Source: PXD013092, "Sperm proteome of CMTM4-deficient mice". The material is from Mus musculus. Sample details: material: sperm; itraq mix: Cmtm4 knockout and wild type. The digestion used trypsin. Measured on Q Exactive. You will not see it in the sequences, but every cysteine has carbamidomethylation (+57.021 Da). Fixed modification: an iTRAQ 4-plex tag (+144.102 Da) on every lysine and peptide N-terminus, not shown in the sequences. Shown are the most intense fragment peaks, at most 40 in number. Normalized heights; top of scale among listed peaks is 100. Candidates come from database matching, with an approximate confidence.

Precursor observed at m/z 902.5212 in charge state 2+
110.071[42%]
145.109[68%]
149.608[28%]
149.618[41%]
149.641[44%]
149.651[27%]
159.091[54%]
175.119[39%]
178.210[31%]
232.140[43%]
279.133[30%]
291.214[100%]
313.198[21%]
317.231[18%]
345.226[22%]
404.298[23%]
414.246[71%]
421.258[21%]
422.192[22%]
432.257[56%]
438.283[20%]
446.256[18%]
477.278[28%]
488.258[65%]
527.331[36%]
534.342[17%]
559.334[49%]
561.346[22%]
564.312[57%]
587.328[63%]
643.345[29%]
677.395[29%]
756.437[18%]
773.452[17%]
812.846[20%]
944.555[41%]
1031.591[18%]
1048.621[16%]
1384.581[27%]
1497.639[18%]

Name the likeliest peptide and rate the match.
SISIIDSPGILSGEK 99%

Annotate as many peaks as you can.
ion	m/z
cleaved tag	145.109
b1	232.140
y1	291.214
a2	317.231
b2	345.226
b3-H2O	414.246
b3	432.257
y3	477.278
b4-H2O	527.331
y4	564.312
y5	677.395
b6	773.452
y8	944.555
y9	1031.591

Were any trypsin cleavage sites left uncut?
It has none.

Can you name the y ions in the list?
y1, y3, y4, y5, y8 and y9.

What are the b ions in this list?
b1, b2, b3 and b6.

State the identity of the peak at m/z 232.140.
The peak at m/z 232.140 is the ion b1, which here means the first residue (S), charge 1+.